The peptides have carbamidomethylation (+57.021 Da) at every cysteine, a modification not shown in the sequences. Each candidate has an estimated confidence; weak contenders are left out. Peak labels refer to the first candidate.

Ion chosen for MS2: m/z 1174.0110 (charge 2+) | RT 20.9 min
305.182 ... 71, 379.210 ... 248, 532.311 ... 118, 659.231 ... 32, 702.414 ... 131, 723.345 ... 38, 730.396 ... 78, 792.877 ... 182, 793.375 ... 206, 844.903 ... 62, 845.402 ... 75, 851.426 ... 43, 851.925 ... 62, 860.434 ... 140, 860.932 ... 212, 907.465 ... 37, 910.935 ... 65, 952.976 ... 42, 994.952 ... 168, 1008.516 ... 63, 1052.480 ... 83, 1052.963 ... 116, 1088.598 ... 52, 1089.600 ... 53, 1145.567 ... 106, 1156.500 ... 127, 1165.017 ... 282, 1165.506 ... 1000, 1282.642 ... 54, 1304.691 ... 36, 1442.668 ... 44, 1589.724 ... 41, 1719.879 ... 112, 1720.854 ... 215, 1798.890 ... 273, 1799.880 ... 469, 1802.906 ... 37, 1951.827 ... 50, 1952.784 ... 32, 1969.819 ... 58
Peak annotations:
| m/z | ion |
|---|---|
| 379.21 | y3 |
| 723.35 | y6 |
| 907.47 | y8 |
| 1008.52 | y9 |
| 1145.57 | y10 |
| 1282.64 | y11 |
| 1442.67 | y12 |
| 1589.72 | y13 |
| 844.90 | y14^2+ |
| 994.95 | y18^2+ |
| 1052.48 | y19^2+ |
| 659.23 | b7 |
| 1165.02 | precursor-H2O^2+ |
| 1165.51 | precursor-NH3^2+ |
| 845.40 | y14^2+ M+1 |
Likeliest peptide: QDDGGADVFCHHTAIQTDGFR
Conf.: 99%
Could also be: none in contention
PTMs: only the fixed ones; Theoretical neutral mass: 2346.0084 Da; Mass error: -0.4 ppm; Taxon: Myxococcus xanthus; Measured neutral mass: 2346.007 Da; Peptide ends: one end was not made by the enzyme; Residues the ladder does not order: Q1-D2, G4-D7, A14-I15, Q16-D18, G19-R21

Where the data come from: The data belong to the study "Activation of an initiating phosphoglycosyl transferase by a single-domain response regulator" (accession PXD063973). Species sampled: Myxococcus xanthus DK 1622. Sample details: strain: DK1622 background; material: cells. Protease: trypsin. Tandem mass spectra were obtained on Orbitrap Exploris 480 by means of HCD fragmentation.